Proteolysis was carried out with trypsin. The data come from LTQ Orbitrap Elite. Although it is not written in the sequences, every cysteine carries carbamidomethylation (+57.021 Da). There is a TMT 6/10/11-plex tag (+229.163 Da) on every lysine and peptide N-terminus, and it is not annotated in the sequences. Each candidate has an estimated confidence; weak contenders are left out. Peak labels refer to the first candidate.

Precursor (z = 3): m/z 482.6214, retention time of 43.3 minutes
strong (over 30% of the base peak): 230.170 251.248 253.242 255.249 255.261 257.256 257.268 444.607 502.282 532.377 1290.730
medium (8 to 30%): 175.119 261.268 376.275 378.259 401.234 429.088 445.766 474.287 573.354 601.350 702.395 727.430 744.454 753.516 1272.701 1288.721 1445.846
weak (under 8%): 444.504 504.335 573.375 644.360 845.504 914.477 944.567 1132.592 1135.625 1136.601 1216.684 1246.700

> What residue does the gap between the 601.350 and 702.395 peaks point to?
Measured gap 101.045 versus residue mass 101.048: a match to threonine (T).

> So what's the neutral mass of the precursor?
Using (m/z − 1.00728) × 3, the mass is 1444.842 Da.

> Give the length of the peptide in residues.
9 residues.

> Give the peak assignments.
mz,ion
175.119,y1
532.377,y2
744.454,y4
845.504,y5
944.567,y6
401.234,b2
502.282,b3
601.350,b4
702.395,b5
914.477,b7
727.430,y4-NH3
474.287,a3
573.354,a4
1445.846,parent
230.170,intact tag

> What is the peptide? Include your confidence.
GNTVTPDKR
ID confidence: 99%
Lower-ranked matches: -

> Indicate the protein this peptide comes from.
ADRM1 26S proteasome ubiquitin receptor (A0A3Q2GPL3), residues 34 to 42 (shared; other genes: 1).

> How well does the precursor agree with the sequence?
Calc. m/z 482.6207, error +1.4 ppm.